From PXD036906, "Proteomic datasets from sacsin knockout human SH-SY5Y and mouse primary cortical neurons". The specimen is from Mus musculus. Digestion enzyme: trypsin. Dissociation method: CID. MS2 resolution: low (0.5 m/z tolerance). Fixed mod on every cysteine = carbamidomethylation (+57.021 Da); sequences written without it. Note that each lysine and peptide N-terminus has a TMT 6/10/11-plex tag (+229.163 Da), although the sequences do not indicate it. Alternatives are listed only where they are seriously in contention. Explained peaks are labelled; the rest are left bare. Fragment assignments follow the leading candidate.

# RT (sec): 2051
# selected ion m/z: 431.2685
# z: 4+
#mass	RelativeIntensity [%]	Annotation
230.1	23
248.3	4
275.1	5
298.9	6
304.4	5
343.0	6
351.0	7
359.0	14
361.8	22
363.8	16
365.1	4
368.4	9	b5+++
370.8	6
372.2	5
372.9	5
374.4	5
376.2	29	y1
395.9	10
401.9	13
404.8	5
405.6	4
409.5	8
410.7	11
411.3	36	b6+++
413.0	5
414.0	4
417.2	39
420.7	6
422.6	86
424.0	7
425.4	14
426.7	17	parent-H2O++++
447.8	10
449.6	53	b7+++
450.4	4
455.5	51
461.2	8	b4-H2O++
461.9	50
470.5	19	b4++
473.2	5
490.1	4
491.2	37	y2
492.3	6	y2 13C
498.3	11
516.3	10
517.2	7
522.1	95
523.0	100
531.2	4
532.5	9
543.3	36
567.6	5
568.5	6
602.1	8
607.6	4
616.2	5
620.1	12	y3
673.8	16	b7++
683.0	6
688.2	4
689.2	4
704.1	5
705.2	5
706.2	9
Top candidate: KRPVYEDK (0.95)
Chemical formula: C70[13C]12H135N16[15N]3O20 | Calculated mass: 1721.0444 Da | Backbone bonds with an ion: 4 of 7 | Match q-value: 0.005 | Source protein: Eukaryotic translation initiation factor 5B (Eif5b, Q05D44) | Measured neutral mass: 1721.045 Da